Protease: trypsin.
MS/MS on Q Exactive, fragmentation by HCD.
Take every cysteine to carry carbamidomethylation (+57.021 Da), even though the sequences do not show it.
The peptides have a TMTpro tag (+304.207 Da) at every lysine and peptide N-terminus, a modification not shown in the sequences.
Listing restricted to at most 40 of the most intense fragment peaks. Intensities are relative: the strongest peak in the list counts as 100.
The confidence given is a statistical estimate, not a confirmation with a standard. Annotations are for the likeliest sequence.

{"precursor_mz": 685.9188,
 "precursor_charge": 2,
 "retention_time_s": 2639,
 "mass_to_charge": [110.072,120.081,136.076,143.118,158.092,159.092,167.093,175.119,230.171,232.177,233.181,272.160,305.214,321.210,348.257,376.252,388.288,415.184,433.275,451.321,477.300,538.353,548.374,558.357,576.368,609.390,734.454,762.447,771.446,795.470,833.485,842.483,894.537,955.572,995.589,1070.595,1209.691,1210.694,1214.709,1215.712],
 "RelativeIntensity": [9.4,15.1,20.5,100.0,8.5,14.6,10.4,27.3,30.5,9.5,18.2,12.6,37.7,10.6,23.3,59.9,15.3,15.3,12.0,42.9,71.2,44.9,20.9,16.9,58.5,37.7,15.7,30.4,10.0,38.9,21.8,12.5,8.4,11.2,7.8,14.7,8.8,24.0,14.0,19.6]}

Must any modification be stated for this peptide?
No.

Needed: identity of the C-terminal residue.
Residue: lysine (K).

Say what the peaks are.
451.321 is y_1; 538.353 is y_2; 609.390 is y_3; 795.470 is y_4; 894.537 is y_5; 995.589 is y_6; 376.252 is b_1; 477.300 is b_2; 576.368 is b_3; 762.447 is b_4; 833.485 is b_5; 558.357 is b_3-H2O; 348.257 is a_1; 548.374 is a_3; 734.454 is a_4; 159.092 is imm W; 305.214 is tag ion

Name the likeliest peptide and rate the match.
1. ATVWASK (prob. 99%)

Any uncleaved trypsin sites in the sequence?
Zero missed sites.